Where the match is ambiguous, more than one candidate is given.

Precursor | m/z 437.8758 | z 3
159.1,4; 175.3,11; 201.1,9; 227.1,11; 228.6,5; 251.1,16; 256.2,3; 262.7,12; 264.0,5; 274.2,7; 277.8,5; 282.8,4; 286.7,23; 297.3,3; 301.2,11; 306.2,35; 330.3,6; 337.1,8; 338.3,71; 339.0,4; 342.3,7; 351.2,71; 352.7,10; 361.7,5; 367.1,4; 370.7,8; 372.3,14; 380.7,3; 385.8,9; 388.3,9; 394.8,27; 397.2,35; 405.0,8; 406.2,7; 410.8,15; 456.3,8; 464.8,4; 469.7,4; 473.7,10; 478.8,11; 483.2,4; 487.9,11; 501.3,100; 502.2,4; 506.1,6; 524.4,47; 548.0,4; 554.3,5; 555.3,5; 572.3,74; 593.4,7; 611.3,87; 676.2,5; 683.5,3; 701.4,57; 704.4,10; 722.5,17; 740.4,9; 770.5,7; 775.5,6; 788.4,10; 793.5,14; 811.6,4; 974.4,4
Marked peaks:
175.3 → y1+ +R
338.3 → y2+ +Y
524.4 → y3+ +W
262.7 → y3++
611.3 → y4+ +S
306.2 → y4++
740.4 → y5+ +E
370.7 → y5++
301.2 → b2+ +[+57.0215]-SR
372.3 → b3+ +A
501.3 → b4+ +E
251.1 → b4++
572.3 → b5+ +A
286.7 → b5++
701.4 → b6+ +E
351.2 → b6++
788.4 → b7+ +S
394.8 → b7++
974.4 → b8+ +W
487.9 → b8++
593.4 → y4-H2O+
397.2 → y6-H2O++
483.2 → b4-H2O+
385.8 → b7-H2O++
478.8 → b8-H2O++
159.1 → immonium W
502.2 → b4+ isotope
Candidates:
1) [+57.0215]-SRAEAESWYR [0.70]

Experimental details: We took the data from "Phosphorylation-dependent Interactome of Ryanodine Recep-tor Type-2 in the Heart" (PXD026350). Source organism: Mus musculus. Experimental condition: material: heart ventricle lysate. Enzymatic digestion was performed using trypsin. Fragmentation by CID; spectra measured on LTQ Orbitrap Discovery. Low-resolution MS/MS; allow 0.5 m/z on fragment masses.